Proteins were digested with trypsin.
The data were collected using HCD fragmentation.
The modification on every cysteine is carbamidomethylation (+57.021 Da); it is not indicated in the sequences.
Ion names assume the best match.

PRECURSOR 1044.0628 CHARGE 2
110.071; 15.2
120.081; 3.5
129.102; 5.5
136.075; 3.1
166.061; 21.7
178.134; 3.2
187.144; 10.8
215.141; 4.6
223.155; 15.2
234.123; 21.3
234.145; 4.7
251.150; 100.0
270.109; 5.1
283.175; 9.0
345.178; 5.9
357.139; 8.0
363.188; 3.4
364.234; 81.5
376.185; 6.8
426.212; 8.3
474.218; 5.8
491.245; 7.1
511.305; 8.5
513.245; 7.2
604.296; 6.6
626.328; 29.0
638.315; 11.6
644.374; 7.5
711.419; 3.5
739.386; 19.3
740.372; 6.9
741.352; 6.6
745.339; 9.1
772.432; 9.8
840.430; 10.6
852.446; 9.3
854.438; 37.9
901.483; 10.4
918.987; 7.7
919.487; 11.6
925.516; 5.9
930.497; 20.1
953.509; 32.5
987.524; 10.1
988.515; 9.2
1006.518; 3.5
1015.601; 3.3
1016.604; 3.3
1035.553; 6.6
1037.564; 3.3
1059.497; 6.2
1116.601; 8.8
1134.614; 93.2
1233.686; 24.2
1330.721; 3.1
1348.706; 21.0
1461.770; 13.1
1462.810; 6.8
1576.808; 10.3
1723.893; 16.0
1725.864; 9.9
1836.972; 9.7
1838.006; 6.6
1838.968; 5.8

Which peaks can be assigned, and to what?
y2 +SK (234.145), y3 +E (363.188), y4 +Q (491.245), y5 +F (638.315), y7 +IT (852.446), y9 +GK (1037.564), y10 +P (1134.614), y11 +V (1233.686), y12 +D (1348.706), y14 +DI (1576.808), y15 +F (1723.893), y16 +L (1836.972), y16++ (918.987), y17++ +H (987.524), b2 +IH (251.150), b3 +L (364.234), b4 +F (511.305), b5 +D (626.328), b7 +ID (854.438), b8 +V (953.509), y1-H2O (129.102), y3-H2O (345.178), y4-NH3 (474.218), y10-H2O (1116.601), a2 (223.155), a8 (925.516), precursor-NH3++ (1035.553), int. IT-CO (187.144), int. IT (215.141), int. PGK (283.175), int. LFD (376.185), int. HLFD (513.245), int. PGKITF (644.374), imm(H) (110.071), imm(F) (120.081), y16++ iso1 (919.487)

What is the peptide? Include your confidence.
IHLFDIDVPGKITFQESK (almost certain)

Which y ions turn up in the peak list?
y2, y3, y4, y5, y7, y9, y10, y11, y12, y14, y15, y16 and y17.

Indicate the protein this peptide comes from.
Omega-amidase NIT2 (NIT2, Q9NQR4), residues 113 to 130.

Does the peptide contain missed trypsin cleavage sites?
1: after K11.